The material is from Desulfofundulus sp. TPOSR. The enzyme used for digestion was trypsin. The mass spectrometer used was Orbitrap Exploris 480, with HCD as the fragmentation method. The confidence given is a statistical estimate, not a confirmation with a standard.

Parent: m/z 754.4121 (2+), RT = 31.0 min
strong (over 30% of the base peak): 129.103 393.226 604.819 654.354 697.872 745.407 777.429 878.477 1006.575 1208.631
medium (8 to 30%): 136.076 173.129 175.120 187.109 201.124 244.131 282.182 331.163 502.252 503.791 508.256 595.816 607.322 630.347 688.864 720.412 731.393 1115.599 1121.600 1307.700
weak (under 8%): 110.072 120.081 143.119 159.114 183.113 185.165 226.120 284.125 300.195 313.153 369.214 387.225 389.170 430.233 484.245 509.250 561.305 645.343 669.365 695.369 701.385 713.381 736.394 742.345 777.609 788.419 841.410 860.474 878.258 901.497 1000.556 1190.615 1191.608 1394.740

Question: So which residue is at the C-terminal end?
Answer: Arginine, symbol R.

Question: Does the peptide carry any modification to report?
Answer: No, none to report.

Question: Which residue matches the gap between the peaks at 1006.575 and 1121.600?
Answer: The peaks are 115.025 apart, matching aspartate (D) with residue mass 115.027.

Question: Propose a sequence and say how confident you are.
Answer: ISVSDKTGLVDFAR
Estimated probability: 99%
Close rivals: -

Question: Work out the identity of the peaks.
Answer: 175.120 -> y1, 393.226 -> y3, 508.256 -> y4, 607.322 -> y5, 720.412 -> y6, 777.429 -> y7, 878.477 -> y8, 1006.575 -> y9, 503.791 -> y9++, 1121.600 -> y10, 561.305 -> y10++, 1208.631 -> y11, 604.819 -> y11++, 1307.700 -> y12, 654.354 -> y12++, 1394.740 -> y13, 697.872 -> y13++, 201.124 -> b2, 300.195 -> b3, 387.225 -> b4, 502.252 -> b5, 630.347 -> b6, 731.393 -> b7, 788.419 -> b8, 901.497 -> b9, 1115.599 -> b11, 860.474 -> y8-H2O, 1190.615 -> y11-H2O, 1191.608 -> y11-NH3, 595.816 -> y11-H2O++, 645.343 -> y12-H2O++, 688.864 -> y13-H2O++, 183.113 -> b2-H2O, 282.182 -> b3-H2O, 369.214 -> b4-H2O, 484.245 -> b5-H2O, 713.381 -> b7-H2O, 173.129 -> a2, 745.407 -> precursor-H2O++, 159.114 -> int. SV-CO, 187.109 -> int. SV, 244.131 -> int. DK, 313.153 -> int. SDK-H2O, 331.163 -> int. SDK, 389.170 -> int. SVSD, 430.233 -> int. VSDK, 120.081 -> F immonium

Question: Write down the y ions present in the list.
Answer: y1, y3, y4, y5, y6, y7, y8, y9, y10, y11, y12 and y13.

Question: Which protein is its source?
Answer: Bifunctional purine biosynthesis protein PurH (purH, A0A1M6IV41, Desulfofundulus thermosubterraneus), residues 5 to 18.